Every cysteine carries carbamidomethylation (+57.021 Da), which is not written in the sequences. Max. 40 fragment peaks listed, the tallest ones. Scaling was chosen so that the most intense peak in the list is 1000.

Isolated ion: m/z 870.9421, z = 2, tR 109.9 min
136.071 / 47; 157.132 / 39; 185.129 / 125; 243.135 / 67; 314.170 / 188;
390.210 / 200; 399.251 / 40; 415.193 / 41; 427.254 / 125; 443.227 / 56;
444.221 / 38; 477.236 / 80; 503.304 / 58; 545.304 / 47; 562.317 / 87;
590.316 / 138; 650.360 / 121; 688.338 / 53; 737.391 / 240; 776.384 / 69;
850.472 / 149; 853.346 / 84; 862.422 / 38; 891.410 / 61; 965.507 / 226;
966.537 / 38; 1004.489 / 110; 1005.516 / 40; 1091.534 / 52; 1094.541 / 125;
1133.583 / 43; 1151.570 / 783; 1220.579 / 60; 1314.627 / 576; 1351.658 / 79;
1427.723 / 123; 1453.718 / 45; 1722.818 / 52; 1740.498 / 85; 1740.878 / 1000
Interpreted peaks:
mz,ion
390.210,y3
650.360,y5
737.391,y6
850.472,y7
965.507,y8
1094.541,y9
1151.570,y10
1314.627,y11
1427.723,y12
185.129,b2
314.170,b3
427.254,b4
590.316,b5
776.384,b7
891.410,b8
1004.489,b9
1091.534,b10
1351.658,b12
1220.579,b11-H2O
157.132,a2
862.422,parent-NH3++
1740.878,parent
243.135,internal LE
Ranked matches:
1) ALELYGEDISFITNR (prob. 99%)
Theoretical neutral mass: 1739.8730 Da
Precursor error: -1.9 ppm
Measured neutral mass: 1739.870 Da
Residues the ladder does not order: A1-L2, F11-I12, T13-R15

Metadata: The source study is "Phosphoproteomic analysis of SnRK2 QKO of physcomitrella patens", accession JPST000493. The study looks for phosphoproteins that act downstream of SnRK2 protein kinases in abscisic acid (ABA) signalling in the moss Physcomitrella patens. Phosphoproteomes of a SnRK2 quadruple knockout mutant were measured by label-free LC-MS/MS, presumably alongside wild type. Sample details: organism: Physcomitrella patens. The proteins had been digested by trypsin. What were the spectra measured on? TripleTOF 5600.